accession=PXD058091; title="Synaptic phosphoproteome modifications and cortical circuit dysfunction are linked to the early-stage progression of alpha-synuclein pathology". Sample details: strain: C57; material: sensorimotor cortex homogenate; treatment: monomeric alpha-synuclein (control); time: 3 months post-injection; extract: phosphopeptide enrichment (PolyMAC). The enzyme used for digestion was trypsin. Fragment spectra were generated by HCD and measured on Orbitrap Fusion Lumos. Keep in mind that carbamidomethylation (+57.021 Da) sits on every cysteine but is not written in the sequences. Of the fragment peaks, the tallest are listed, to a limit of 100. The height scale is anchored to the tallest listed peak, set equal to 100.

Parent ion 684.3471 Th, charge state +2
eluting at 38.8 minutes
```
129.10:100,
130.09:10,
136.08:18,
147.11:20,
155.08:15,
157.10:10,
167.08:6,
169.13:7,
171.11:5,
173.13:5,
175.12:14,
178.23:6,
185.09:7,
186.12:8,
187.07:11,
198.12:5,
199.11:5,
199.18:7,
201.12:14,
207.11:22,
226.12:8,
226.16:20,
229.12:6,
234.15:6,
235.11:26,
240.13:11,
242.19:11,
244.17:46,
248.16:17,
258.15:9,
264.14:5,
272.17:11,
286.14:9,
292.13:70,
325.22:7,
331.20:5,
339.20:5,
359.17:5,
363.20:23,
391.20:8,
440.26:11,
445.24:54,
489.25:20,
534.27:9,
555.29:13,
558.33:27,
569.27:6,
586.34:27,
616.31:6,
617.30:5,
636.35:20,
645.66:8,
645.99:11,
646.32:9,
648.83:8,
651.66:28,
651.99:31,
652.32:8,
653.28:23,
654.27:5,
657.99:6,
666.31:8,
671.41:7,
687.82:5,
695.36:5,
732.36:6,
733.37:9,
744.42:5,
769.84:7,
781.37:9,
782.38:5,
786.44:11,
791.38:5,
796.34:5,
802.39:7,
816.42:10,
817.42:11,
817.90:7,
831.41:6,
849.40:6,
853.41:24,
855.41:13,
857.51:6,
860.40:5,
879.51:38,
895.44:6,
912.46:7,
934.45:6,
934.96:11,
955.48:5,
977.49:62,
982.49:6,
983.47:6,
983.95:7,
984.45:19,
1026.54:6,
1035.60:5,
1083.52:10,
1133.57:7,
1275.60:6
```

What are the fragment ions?
- y1-18, 129.10
- y1-17, 130.09
- imm. Y, 136.08
- y1, 147.11
- a2, 207.11
- y2-18, 226.16
- b2, 235.11
- y2, 244.17
- a3, 264.14
- b3, 292.13
- int(PVK), 325.22
- a4, 363.20
- b4, 391.20
- y8-98^2, 440.26
- y8^2, 489.25
- y5-98, 555.29
- y11^2, 648.83
- y5, 653.28
- y6, 781.37
- y8-98, 879.51
- y8, 977.49
- b10-98, 1026.54
- y10-98, 1035.60

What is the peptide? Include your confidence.
#1 AYGVPVKPMT[Phospho]PK, 99%

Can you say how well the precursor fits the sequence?
That is an error of +5.6 ppm, since the calculated m/z is 684.3433.

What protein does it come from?
Cyclin-dependent kinase 10 (Cdk10, Q3UMM4), residues 187 to 198.

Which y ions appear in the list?
y1, y2, y5, y6, y8 and y11.